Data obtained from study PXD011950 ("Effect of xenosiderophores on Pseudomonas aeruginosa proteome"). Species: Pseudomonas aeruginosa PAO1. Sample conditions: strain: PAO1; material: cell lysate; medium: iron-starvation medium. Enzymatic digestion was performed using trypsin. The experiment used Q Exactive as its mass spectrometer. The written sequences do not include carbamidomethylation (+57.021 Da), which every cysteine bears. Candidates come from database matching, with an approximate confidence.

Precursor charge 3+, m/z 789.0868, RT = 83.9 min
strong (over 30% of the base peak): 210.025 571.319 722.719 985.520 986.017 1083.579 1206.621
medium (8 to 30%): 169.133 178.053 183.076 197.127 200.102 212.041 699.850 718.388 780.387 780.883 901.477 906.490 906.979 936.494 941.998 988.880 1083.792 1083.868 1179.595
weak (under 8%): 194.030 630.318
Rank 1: AQPVSAGSVSSEHEKKQVEVLR, probability 0.60; or another sequence or form, probability 0.40
Observed mass: 2364.239 Da
Peaks accounted for: y20++ at 1083.579; y18++ 13C at 986.017; y18++ at 985.520; y20+++ at 722.719; b2 at 200.102; b9-NH3 at 780.387; y17++ at 941.998; y16++ at 906.490; b2-NH3 at 183.076